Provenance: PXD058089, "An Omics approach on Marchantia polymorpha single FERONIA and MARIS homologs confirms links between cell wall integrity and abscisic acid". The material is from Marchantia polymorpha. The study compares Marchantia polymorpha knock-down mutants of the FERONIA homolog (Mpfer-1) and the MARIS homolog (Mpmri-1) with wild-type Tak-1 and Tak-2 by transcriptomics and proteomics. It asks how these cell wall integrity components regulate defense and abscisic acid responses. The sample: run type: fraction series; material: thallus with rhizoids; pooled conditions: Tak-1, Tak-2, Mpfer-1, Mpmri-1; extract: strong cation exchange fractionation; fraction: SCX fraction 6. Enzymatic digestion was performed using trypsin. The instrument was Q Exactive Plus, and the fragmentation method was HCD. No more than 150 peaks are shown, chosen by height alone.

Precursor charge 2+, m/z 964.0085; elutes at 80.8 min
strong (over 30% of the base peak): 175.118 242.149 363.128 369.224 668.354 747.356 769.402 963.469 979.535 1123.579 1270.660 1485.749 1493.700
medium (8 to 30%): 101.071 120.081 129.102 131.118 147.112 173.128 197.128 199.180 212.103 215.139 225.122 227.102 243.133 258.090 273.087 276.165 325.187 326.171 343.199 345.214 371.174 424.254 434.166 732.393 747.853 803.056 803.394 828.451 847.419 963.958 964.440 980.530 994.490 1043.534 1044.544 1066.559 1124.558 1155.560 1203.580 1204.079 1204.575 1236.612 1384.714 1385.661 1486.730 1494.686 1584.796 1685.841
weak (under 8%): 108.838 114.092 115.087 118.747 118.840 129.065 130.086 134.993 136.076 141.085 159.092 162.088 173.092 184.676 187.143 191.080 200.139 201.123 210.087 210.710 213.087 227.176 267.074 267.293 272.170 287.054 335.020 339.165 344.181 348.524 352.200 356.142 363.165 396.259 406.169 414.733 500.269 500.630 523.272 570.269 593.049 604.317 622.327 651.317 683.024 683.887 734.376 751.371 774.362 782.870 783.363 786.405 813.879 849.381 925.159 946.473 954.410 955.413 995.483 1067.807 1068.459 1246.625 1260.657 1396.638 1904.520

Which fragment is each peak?
y1 at 175.118; y2 at 272.170; y3 at 369.224; y4 at 500.269; y6 at 668.354; y7 at 769.402; y9 at 979.535; y10 at 1066.559; y11 at 1123.579; y12 at 1270.660; y13 at 1384.714; y14 at 1485.749; y15 at 1584.796; y16 at 1685.841; b2 at 242.149; b3 at 343.199; y3-NH3 at 352.200; y6-NH3 at 651.317; y14-H2O^2+ at 734.376; b2-NH3 at 225.122; b3-H2O at 325.187; b3-NH3 at 326.171; b4-H2O at 424.254; b7-H2O at 786.405; internal TV-CO at 173.128; internal IT-CO at 187.143; internal IT-H2O at 197.128; internal TV at 201.123; internal IT at 215.139; internal TNF at 363.165; internal NFGS at 406.169; imm. Q at 101.071; imm. F at 120.081; y9 13C at 980.530

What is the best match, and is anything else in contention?
LQTVTNFGSPITPAMPPR
Match confidence: confident, 99%

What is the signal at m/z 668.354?
The m/z 668.354 peak is y6, meaning the last 6 residues (PAMPPR), charge 1+.

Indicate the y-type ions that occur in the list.
y1, y2, y3, y4, y6, y7, y9, y10, y11, y12, y13, y14, y15 and y16.

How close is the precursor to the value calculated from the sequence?
Theoretical m/z = 964.0089, thus error = -0.5 ppm.